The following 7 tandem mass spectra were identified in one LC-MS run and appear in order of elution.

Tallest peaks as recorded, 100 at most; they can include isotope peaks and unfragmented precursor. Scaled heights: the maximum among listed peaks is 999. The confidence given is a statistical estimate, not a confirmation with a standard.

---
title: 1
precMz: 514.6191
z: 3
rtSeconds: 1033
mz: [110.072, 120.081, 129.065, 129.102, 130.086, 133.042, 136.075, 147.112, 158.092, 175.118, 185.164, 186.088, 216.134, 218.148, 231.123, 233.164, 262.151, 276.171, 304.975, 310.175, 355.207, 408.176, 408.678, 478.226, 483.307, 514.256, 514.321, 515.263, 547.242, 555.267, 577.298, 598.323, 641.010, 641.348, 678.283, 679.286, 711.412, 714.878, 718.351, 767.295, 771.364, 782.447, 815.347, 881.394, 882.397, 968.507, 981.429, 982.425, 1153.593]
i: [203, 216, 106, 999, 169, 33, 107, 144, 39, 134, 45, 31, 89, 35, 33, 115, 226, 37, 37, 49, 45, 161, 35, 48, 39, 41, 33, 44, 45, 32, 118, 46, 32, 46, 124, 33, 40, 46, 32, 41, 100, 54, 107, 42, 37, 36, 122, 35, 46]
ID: IFKGQGEALDKHAK - near certain
PTMs: none; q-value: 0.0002
Annotation: 147.112 y1+, 218.148 y2+, 355.207 y3+, 483.307 y4+, 598.323 y5+, 711.412 y6+, 782.447 y7+, 968.507 y9+, 1153.593 y11+, 577.298 y11++, 641.348 y12++, 714.878 y13++, 129.102 y1-H2O+, 130.086 y1-NH3+, 233.164 a2+, 110.072 H immonium, 120.081 F immonium

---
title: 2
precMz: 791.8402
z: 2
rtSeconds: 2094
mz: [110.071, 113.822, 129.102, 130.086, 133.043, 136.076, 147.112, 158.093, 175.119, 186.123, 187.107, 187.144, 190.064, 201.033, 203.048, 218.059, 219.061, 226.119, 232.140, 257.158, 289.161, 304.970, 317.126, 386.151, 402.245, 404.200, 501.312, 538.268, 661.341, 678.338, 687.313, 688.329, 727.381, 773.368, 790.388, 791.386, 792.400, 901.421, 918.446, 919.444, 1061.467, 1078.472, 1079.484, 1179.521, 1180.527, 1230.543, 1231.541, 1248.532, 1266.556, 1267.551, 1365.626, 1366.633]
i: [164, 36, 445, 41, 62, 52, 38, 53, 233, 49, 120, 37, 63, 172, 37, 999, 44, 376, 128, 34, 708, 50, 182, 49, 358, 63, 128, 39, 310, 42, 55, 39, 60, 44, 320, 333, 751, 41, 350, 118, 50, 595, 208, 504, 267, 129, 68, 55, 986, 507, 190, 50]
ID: GC(cam)VSTC(cam)QEC(cam)VIGGR - near certain
PTMs: carbamidomethylation on C2, carbamidomethylation on C6 and carbamidomethylation on C9; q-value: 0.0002
Annotation: 175.119 y1+, 232.140 y2+, 289.161 y3+, 402.245 y4+, 501.312 y5+, 661.341 y6+, 918.446 y8+, 1078.472 y9+, 1179.521 y10+, 1266.556 y11+, 1365.626 y12+, 218.059 b2+, 317.126 b3+, 158.093 y1-NH3+, 773.368 y7-NH3+, 901.421 y8-NH3+, 1248.532 y11-H2O+, 386.151 b4-H2O+, 190.064 a2+, 187.107 internal VS, 133.043 C(cam) immonium, 219.061 b2+ isotope, 919.444 y8+ isotope, 1079.484 y9+ isotope, 1180.527 y10+ isotope, 1267.551 y11+ isotope, 1366.633 y12+ isotope

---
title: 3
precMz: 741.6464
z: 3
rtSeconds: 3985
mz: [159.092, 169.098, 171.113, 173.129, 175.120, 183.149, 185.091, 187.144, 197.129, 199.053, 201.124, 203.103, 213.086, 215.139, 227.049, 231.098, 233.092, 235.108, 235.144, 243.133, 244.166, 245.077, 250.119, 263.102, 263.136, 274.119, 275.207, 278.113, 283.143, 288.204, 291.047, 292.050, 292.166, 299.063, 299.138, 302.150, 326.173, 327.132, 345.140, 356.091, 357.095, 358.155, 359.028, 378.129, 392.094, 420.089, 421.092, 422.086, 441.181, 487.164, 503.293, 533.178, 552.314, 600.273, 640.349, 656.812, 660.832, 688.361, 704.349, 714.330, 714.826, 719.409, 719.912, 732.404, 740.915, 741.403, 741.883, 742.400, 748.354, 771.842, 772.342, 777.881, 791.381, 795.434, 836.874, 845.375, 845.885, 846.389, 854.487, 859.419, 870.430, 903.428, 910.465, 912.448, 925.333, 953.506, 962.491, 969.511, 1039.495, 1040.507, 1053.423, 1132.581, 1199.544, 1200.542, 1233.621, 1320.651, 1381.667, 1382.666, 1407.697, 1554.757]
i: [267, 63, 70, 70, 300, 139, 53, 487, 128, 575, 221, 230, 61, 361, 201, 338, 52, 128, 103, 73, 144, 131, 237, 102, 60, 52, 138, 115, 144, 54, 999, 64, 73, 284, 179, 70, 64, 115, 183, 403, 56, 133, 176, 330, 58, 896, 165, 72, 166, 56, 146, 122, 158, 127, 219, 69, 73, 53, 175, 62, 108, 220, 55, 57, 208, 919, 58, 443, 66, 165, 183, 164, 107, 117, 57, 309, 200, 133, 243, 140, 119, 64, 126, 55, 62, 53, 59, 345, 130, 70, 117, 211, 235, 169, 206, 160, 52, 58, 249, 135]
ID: C(cam)MELFDDIC(cam)EDKDNYKK - very likely
PTMs: carbamidomethylation on C1 and carbamidomethylation on C9; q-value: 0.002
Annotation: 275.207 y2+, 552.314 y4+, 795.434 y6+, 910.465 y7+, 1039.495 y8+, 1199.544 y9+, 600.273 y9++, 656.812 y10++, 714.330 y11++, 771.842 y12++, 845.375 y13++, 836.874 y13-NH3++, 714.826 y11++ isotope, 772.342 y12++ isotope, 1040.507 y8+ isotope, 1200.542 y9+ isotope

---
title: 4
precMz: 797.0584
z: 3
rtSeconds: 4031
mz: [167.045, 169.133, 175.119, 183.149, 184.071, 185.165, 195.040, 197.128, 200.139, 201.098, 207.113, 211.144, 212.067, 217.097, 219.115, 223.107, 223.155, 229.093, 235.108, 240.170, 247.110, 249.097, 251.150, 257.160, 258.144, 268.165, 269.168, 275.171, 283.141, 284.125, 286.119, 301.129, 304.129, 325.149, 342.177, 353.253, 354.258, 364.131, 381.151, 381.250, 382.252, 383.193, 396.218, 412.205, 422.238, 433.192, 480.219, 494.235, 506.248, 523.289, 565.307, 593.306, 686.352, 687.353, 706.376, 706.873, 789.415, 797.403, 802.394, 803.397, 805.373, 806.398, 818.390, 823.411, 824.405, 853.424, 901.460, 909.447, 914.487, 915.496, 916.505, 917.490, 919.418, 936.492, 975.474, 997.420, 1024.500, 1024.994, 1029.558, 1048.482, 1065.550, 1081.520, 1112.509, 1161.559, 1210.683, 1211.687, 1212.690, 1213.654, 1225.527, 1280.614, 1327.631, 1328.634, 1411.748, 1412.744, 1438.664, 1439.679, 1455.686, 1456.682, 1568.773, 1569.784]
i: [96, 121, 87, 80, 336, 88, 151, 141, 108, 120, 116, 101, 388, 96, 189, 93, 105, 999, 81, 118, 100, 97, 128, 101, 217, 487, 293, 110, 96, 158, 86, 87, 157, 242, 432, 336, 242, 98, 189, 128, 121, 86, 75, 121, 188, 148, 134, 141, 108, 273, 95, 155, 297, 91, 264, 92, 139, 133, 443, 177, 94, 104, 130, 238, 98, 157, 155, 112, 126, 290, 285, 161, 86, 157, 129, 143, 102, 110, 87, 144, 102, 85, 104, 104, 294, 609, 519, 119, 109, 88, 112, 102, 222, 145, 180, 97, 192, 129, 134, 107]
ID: NNLVDQHIQDFELHYTFQK - near certain
PTMs: none; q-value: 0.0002
Annotation: 275.171 y2+, 422.238 y3+, 523.289 y4+, 686.352 y5+, 823.411 y6+, 412.205 y6++, 936.492 y7+, 1065.550 y8+, 1327.631 y10+, 1455.686 y11+, 1568.773 y12+, 853.424 y13++, 1024.500 y16++, 229.093 b2+, 342.177 b3+, 257.160 y2-H2O+, 258.144 y2-NH3+, 1438.664 y11-NH3+, 212.067 b2-NH3+, 325.149 b3-NH3+, 201.098 a2+, 381.151 internal DQH, 480.219 internal VDQH, 494.235 internal DQHI, 687.353 y5+ isotope, 1024.994 y16++ isotope, 1328.634 y10+ isotope, 1439.679 y11-NH3+ isotope, 1456.682 y11+ isotope, 1569.784 y12+ isotope

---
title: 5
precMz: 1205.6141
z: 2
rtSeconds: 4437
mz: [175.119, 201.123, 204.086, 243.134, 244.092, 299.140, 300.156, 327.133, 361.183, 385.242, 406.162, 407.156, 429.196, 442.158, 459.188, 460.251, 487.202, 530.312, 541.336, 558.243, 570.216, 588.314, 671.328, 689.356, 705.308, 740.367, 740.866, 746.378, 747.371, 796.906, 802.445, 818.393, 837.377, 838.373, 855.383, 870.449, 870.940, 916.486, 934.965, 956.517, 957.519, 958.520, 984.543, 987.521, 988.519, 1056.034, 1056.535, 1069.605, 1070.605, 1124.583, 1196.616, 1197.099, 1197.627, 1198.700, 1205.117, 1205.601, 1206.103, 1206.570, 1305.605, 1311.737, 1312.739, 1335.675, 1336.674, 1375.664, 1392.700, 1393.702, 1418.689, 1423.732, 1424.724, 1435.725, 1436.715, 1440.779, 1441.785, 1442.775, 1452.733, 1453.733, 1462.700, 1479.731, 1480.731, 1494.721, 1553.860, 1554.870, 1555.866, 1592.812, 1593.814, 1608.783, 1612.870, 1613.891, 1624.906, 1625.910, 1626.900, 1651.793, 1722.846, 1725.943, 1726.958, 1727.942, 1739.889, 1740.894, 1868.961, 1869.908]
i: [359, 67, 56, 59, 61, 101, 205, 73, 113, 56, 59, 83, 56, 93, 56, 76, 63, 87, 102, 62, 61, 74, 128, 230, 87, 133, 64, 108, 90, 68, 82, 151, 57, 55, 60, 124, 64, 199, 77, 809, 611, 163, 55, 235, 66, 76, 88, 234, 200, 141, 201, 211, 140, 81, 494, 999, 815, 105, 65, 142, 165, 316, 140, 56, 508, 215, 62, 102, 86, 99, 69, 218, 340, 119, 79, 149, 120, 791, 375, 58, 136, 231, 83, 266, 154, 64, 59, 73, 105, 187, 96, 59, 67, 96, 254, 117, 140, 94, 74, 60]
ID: LADLEEFISGPNHANITQVADR - very likely
PTMs: none; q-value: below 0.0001
Annotation: 175.119 y1+, 361.183 y3+, 460.251 y4+, 588.314 y5+, 689.356 y6+, 802.445 y7+, 916.486 y8+, 987.521 y9+, 1124.583 y10+, 1335.675 y12+, 1392.700 y13+, 1479.731 y14+, 740.367 y14++, 1592.812 y15+, 796.906 y15++, 1739.889 y16+, 870.449 y16++, 934.965 y17++, 1056.034 y19++, 300.156 b3+, 671.328 b6+, 818.393 b7+, 1494.721 b14+, 1608.783 b15+, 1375.664 y13-NH3+, 1462.700 y14-NH3+, 1722.846 y16-NH3+, 1197.099 precursor-NH3++, 1205.601 precursor++, 201.123 internal IS, 243.134 internal LE, 406.162 internal EEF, 429.196 internal ADLE, 487.202 internal DLEE, 740.866 y14++ isotope, 988.519 y9+ isotope, 1056.535 y19++ isotope, 1206.103 precursor++ isotope, 1336.674 y12+ isotope, 1393.702 y13+ isotope, 1480.731 y14+ isotope, 1593.814 y15+ isotope, 1740.894 y16+ isotope

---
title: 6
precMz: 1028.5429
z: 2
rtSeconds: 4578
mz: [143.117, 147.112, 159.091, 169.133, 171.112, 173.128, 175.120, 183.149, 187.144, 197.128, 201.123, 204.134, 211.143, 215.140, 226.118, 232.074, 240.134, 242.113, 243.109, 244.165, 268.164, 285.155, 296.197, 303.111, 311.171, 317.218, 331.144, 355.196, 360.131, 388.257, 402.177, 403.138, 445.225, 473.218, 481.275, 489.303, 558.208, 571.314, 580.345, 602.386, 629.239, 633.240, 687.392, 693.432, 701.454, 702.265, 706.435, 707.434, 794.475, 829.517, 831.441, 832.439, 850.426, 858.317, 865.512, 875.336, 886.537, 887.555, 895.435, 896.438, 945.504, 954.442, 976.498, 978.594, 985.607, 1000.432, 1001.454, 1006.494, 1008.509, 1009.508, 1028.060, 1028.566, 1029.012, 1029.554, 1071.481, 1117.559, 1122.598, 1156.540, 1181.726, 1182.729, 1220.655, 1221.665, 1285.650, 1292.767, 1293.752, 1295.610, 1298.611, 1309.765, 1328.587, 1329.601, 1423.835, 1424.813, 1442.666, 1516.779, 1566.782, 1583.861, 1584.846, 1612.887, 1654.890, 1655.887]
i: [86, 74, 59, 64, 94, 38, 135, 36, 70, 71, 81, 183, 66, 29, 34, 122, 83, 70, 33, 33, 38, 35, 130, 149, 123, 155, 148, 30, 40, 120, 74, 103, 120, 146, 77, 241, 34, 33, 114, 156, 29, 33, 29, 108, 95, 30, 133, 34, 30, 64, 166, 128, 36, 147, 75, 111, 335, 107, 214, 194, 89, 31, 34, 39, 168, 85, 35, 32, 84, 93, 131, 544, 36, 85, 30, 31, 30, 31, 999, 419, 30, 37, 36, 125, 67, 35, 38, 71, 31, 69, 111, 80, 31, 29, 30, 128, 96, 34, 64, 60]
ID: GLC(cam)AAC(cam)NQPVVGQVITALGK - near certain
PTMs: carbamidomethylation on C3 and carbamidomethylation on C6; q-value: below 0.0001
Annotation: 147.112 y1+, 204.134 y2+, 317.218 y3+, 388.257 y4+, 489.303 y5+, 602.386 y6+, 701.454 y7+, 829.517 y8+, 886.537 y9+, 985.607 y10+, 1181.726 y12+, 1309.765 y13+, 1423.835 y14+, 1583.861 y15+, 1654.890 y16+, 171.112 b2+, 331.144 b3+, 402.177 b4+, 473.218 b5+, 633.240 b6+, 875.336 b8+, 1071.481 b10+, 1292.767 y13-NH3+, 858.317 b8-NH3+, 143.117 a2+, 445.225 a5+, 169.133 internal PV-CO, 187.144 internal IT-CO, 197.128 internal PV, 215.140 internal IT, 226.118 internal QP, 232.074 internal C(cam)A, 243.109 internal NQ, 285.155 internal VGQ, 296.197 internal PVV, 303.111 internal C(cam)AA, 403.138 internal C(cam)NQ, 481.275 internal PVVGQ, 580.345 internal PVVGQV, 1182.729 y12+ isotope, 1655.887 y16+ isotope

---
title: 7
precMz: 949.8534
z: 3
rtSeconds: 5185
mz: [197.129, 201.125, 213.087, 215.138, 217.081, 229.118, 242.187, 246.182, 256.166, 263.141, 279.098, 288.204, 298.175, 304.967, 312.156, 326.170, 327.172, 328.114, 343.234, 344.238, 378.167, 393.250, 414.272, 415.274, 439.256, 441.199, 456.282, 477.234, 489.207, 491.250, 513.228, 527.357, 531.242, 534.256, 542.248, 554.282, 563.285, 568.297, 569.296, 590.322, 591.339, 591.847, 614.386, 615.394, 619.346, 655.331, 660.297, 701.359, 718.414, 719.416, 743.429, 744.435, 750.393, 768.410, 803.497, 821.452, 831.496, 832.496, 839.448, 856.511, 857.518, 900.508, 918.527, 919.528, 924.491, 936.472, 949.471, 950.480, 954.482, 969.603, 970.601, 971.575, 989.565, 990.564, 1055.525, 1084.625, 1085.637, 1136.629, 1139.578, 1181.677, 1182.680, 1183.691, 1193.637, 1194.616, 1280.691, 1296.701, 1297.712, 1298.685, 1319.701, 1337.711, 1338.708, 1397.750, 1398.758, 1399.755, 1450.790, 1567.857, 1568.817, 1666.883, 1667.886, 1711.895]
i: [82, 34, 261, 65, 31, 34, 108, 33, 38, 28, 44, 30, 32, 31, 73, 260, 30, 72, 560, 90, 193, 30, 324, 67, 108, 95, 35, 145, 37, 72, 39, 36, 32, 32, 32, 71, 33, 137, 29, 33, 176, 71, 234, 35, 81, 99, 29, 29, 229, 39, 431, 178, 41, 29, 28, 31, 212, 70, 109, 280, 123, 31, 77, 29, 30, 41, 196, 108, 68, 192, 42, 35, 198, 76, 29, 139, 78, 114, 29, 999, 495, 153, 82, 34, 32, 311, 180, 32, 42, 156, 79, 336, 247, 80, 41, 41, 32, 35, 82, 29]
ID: LKVDYVISAFGSGLTDPDLIESLAPVK - near certain
PTMs: none; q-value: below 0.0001
Annotation: 246.182 y2+, 343.234 y3+, 414.272 y4+, 527.357 y5+, 614.386 y6+, 743.429 y7+, 856.511 y8+, 969.603 y9+, 1084.625 y10+, 1181.677 y11+, 591.339 y11++, 1296.701 y12+, 1397.750 y13+, 1567.857 y15+, 1711.895 y17+, 242.187 b2+, 456.282 b4+, 619.346 b5+, 718.414 b6+, 831.496 b7+, 918.527 b8+, 989.565 b9+, 1136.629 b10+, 1280.691 b12+, 1337.711 b13+, 1450.790 b14+, 1666.883 b16+, 439.256 b4-NH3+, 900.508 b8-H2O+, 1319.701 b13-H2O+, 803.497 a7+, 197.129 internal PV, 201.125 internal IS, 213.087 internal DP, 215.138 internal LT, 217.081 internal TD, 229.118 internal DL, 263.141 internal YV, 279.098 internal DY, 326.170 internal PDL, 328.114 internal DPD, 378.167 internal VDY, 441.199 internal DPDL, 477.234 internal VDYV, 491.250 internal DYVI, 568.297 internal PDLIE, 655.331 internal PDLIES, 327.172 internal PDL isotope, 344.238 y3+ isotope, 415.274 y4+ isotope, 569.296 internal PDLIE isotope, 615.394 y6+ isotope, 719.416 b6+ isotope, 744.435 y7+ isotope, 832.496 b7+ isotope, 857.518 y8+ isotope, 919.528 b8+ isotope, 970.601 y9+ isotope, 990.564 b9+ isotope, 1085.637 y10+ isotope, 1182.680 y11+ isotope, 1183.691 y11+ 2nd isotope, 1297.712 y12+ isotope, 1338.708 b13+ isotope, 1398.758 y13+ isotope, 1399.755 y13+ 2nd isotope

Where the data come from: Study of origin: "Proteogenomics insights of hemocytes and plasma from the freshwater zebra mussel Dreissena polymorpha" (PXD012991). Sample from Dreissena polymorpha. The protein sample was treated with trypsin for digestion. Spectra were acquired on Q Exactive.